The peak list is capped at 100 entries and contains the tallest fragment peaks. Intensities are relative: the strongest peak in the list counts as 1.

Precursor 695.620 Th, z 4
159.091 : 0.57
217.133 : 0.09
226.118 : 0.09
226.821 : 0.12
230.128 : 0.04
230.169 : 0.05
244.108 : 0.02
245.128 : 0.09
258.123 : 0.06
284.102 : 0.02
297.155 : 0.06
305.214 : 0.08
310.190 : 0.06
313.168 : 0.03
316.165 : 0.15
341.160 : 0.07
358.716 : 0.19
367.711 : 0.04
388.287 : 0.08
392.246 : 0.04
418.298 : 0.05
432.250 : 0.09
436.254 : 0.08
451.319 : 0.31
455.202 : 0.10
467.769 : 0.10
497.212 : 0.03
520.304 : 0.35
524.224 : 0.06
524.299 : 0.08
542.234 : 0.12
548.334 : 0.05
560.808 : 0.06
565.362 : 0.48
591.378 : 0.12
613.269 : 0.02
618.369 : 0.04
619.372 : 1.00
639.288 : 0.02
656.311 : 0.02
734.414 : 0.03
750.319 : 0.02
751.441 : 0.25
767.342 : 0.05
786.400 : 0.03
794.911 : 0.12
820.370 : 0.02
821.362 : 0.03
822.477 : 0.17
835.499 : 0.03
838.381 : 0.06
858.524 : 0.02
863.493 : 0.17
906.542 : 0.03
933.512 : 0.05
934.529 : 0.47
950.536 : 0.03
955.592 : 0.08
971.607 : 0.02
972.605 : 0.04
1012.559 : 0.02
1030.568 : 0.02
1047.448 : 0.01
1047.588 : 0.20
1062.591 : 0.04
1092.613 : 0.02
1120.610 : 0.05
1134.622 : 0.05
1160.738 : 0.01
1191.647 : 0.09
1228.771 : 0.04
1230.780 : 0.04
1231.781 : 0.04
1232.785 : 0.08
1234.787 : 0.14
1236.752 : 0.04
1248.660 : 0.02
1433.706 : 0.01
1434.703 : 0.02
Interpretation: [+304.2071]-SQVPFAWAPGWNSPQAWNK[+304.2071]
Certainty: secure, 99%
Chemical formula: C119[13C]14H189N29[15N]4O32
Share of listed intensity explained: 75%
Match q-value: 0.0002
Measured neutral mass: 2778.451 Da
Order not fixed by the main ion series: P4-F5, P9-W11
Peak assignments:
ion	m/z
y1	451.319
y2	565.362
y3	751.441
y4	822.477
y5	950.536
y6	1047.588
y6++	524.299
y7	1134.622
y8	1248.660
y11++	794.911
b1	392.246
b2	520.304
b3	619.372
b5	863.493
b6	934.529
b7	1120.610
b8	1191.647
y2-NH3	548.334
y3-NH3	734.414
y3-NH3++	367.711
y5-NH3	933.512
y6-NH3	1030.568
y11-NH3++	786.400
a3	591.378
a5	835.499
a7	1092.613
internal PF-CO	217.133
internal PQ	226.118
internal AW-CO	230.128
internal GW	244.108
internal PF	245.128
internal AW	258.123
internal PQA	297.155
internal PFA	316.165
internal PGW	341.160
internal PGWN	455.202
internal PGWNS	542.234
internal PGWNSP	639.288
immonium W	159.091
whole tag	305.214

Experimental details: Digestion was done with trypsin. Data were collected on Orbitrap Fusion Lumos.